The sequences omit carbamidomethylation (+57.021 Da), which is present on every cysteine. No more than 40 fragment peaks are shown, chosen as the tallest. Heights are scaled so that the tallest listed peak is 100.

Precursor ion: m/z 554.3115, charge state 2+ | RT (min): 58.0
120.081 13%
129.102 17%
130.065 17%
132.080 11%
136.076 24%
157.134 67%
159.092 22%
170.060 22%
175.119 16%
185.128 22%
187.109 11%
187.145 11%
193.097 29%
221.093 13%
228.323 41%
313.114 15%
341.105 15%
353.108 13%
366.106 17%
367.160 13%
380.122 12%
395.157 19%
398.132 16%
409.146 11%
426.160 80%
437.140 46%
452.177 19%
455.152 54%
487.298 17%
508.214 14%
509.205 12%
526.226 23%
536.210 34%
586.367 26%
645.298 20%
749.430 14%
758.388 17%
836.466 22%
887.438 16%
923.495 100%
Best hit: AISSYVLAQR
Match confidence: confident
Mods: none; Monoisotopic mass: 1106.6084 Da; Precursor mass error: +0.0 ppm; Backbone bonds with an ion: 6 of 9; Neutral mass: 1106.608 Da; Residues the ladder does not order: A1-I2, L7-Q9
Ion assignments: 923.50 [y8]; 157.13 [a2]; 586.37 [y5]; 136.08 [Y immonium]; 185.13 [b2]; 836.47 [y7]; 487.30 [y4]; 175.12 [y1]; 749.43 [y6]

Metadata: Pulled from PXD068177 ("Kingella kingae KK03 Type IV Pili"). Organism(s): Kingella kingae PYKK081. Proteomic identification of proteins in purified type IV pili from wild-type Kingella kingae strain KK03, used to find the minor pilins that make up the pilus. A single pilus preparation was analysed; the rest of the study used genetics, adherence, motility and transformation assays. Sample conditions: strain: KK03; genotype: wild type; material: purified type IV pili; medium: chocolate agar. The peptides result from digestion with trypsin. Acquisition was done on Orbitrap Exploris 480.